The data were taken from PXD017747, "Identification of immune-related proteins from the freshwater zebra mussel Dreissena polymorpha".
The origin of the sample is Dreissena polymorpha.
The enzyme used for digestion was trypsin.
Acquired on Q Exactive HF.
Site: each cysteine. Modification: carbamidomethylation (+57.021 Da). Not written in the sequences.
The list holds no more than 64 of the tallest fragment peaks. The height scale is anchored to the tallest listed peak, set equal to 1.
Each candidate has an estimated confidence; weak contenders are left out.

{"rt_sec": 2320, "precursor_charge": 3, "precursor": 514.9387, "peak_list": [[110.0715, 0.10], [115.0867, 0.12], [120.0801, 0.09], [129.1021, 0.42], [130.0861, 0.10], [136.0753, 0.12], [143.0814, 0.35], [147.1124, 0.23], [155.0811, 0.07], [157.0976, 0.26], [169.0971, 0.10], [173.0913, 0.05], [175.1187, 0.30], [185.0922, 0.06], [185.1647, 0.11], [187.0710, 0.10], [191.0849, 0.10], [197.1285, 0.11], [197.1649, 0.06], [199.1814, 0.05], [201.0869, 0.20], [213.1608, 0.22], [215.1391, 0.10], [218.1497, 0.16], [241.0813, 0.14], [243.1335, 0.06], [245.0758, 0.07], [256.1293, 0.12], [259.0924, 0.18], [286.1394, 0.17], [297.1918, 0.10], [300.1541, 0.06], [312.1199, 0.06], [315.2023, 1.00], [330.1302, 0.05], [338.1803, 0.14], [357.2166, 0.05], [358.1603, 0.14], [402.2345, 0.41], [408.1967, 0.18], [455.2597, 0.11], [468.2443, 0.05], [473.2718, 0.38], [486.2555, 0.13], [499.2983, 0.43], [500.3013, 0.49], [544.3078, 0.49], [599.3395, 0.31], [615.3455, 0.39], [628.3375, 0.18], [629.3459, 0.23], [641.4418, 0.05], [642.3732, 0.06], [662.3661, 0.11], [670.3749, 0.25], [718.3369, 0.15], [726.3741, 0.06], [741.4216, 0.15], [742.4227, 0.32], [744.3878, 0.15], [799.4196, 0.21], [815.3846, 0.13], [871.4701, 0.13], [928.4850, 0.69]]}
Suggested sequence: KLDEIAEEAAASPAK
Reliability: very strong
Modifications: none; Molecular formula: C66H111N17O25; Theoretical neutral mass: 1541.7937 Da; Mass error: +0.4 ppm; Intensity explained: 44%; From protein: Uncharacterized protein (DPMN_130614, A0A9D4HBB2); Location: 60-74; Observed mass: 1541.794 Da; Stretches of unproven order: K1-D3
Explained peaks:
ion	m/z
y3	315.2023
y6	544.3078
y1-H2O	129.1021
y4	402.2345
y7	615.3455
y5	473.2718
b5	599.3395
b6	670.3749
y1	147.1124
b7	799.4196
y2	218.1497
y8	744.3878
int LDE	358.1603
b4	486.2555
int ASP	256.1293
y5-H2O	455.2597
y1-NH3	130.0861
y3-H2O	297.1918
int AEE-H2O	312.1199
y8-H2O	726.3741
int AEE	330.1302
b4-H2O	468.2443
b3	357.2166